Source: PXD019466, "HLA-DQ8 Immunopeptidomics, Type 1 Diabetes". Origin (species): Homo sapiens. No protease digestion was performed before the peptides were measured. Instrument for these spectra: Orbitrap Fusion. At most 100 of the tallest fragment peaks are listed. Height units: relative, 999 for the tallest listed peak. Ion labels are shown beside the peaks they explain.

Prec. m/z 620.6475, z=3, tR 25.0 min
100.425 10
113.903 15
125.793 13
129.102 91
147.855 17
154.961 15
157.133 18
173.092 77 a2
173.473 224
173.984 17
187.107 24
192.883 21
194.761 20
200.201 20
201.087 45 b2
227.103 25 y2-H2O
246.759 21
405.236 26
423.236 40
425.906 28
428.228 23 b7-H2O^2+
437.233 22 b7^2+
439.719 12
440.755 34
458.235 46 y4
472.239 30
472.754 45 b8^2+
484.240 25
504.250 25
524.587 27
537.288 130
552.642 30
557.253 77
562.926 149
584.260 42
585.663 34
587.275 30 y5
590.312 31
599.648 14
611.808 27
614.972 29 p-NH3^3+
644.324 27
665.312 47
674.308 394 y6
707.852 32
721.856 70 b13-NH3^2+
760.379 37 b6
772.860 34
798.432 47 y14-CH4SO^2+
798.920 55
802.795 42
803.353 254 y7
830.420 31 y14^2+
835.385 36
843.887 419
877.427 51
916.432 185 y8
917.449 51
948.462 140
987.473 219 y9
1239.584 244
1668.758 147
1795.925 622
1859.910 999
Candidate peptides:
  AEQM[Oxidation]RKIALESEGRPE, probability 99%
Modified residues: oxidation on M4
Elemental formula: C76H130N24O28S
Theoretical neutral mass: 1858.9207 Da
Precursor error: -0.0 ppm
Matched intensity: 27%
Bond coverage: 8 of 15
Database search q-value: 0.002
Protein match: Sequestosome-1 (SQSTM1, Q13501)
Taxon: Homo sapiens
Residues whose order the peaks leave open: A1-E2, Q3-K6, G13-E16